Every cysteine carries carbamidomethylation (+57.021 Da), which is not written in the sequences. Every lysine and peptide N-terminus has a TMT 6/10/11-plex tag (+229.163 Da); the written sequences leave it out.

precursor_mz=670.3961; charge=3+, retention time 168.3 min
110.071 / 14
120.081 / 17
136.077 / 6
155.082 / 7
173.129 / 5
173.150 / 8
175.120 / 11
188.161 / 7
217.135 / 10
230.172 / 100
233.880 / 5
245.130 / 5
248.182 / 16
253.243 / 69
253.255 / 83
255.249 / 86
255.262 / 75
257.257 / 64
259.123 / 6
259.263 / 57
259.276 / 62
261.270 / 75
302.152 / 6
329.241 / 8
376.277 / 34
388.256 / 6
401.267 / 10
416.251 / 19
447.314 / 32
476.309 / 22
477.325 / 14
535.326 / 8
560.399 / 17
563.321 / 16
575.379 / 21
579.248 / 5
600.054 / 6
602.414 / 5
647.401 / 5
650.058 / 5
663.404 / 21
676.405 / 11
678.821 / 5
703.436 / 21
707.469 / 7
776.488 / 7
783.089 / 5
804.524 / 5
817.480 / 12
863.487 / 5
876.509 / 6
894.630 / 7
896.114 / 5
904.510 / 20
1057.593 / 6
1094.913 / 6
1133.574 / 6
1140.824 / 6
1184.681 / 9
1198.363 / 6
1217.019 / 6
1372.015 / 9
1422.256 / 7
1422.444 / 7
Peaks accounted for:
| m/z | ion |
|---|---|
| 120.08 | imm(F) |
| 230.17 | cleaved tag |
| 329.24 | b1 |
| 376.28 | y1 |
| 447.31 | y2 |
| 476.31 | b2 |
| 560.40 | y3 |
| 575.38 | b3 |
| 703.44 | b4 |
| 707.47 | y4 |
| 804.52 | y5 |
| 817.48 | b5 |
| 904.51 | b6 |
Top candidate: VFVQNSIMGPFIAK
Match confidence: 50%
Close rivals: VFVQNSIMGPFLAK (50%)

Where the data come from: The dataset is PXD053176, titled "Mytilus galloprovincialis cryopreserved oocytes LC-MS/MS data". Sample organism: Mytilus galloprovincialis. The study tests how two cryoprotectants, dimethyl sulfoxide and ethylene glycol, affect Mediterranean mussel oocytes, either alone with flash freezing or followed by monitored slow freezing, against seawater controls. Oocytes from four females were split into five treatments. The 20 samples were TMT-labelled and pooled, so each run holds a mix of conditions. Sample conditions: material: oocytes; multiplexed conditions: seawater control, DMSO 1.5 M, ethylene glycol 1.5 M, each cryoprotectant with flash freezing or monitored slow freezing; fraction: 8. Proteins were proteolysed with trypsin. The instrument in this experiment was LTQ Orbitrap Elite.